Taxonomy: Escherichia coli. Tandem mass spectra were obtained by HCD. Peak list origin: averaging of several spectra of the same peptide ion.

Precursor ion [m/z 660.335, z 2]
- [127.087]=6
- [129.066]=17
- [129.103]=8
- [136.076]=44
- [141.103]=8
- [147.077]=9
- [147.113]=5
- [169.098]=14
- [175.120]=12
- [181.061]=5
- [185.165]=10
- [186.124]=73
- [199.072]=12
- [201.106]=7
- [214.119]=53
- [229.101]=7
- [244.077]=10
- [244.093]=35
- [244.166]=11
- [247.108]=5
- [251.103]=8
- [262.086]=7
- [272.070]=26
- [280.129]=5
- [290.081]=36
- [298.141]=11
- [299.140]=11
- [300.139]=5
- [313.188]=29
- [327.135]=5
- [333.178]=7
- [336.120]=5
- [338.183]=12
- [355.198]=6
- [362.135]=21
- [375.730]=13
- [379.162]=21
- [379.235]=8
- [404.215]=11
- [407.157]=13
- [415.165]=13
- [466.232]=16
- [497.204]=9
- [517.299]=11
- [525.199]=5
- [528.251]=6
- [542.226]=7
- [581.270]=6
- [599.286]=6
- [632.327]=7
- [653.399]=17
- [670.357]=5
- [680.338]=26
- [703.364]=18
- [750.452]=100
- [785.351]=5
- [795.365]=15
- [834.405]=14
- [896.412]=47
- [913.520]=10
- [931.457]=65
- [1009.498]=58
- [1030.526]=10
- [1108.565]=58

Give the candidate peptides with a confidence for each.
AGDYYPPALQPK
Probability: 0.99

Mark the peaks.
{"129.07": "b2", "129.10": "y1-18", "136.08": "imm(Y)", "147.11": "y1", "244.09": "b3", "244.17": "y2", "313.19": "ALQ internal", "336.12": "GDY internal", "355.20": "y3-17", "375.73": "y7^2", "379.16": "a4", "379.24": "PPAL internal", "407.16": "b4", "653.40": "y6", "750.45": "y7", "913.52": "y8"}

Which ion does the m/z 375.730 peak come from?
m/z 375.730 represents y7^2, namely the last 7 residues (PPALQPK), charge 2+.

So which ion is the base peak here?
That's y7 at m/z 750.452, in other words the last 7 residues (PPALQPK), charge 1+.

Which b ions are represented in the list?
b2, b3 and b4.

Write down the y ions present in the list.
y1, y2, y6, y7 and y8.